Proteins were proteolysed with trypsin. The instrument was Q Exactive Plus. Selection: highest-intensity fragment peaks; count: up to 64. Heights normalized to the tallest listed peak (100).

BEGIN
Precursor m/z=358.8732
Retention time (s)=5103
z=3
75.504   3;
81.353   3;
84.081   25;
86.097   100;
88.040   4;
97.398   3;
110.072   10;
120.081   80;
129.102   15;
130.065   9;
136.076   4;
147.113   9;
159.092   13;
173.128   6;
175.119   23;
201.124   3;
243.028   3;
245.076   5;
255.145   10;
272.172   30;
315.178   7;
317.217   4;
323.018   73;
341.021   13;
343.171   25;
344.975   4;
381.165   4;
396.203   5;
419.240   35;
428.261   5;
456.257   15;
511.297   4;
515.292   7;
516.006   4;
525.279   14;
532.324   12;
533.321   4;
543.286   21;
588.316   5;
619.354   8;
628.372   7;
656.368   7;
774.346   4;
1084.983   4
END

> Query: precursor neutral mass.
From (m/z − 1.00728) × 3 we get 1073.598 Da.

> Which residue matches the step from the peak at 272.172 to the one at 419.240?
The spacing of 147.068 matches phenylalanine (F), whose residue mass is 147.068.

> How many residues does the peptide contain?
It contains 9 residues.

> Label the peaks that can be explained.
86.097 -> L/I immonium; 120.081 -> F immonium; 173.128 -> LS-CO internal; 175.119 -> y(1); 201.124 -> LS internal; 255.145 -> y(2)-NH3; 272.172 -> y(2); 315.178 -> a(3); 343.171 -> b(3); 419.240 -> y(3); 428.261 -> a(4); 456.257 -> b(4); 515.292 -> y(4)-NH3; 525.279 -> b(5)-H2O; 532.324 -> y(4); 543.286 -> b(5); 619.354 -> y(5); 656.368 -> b(6)

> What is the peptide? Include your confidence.
RGELSIFPR [secure, 99%]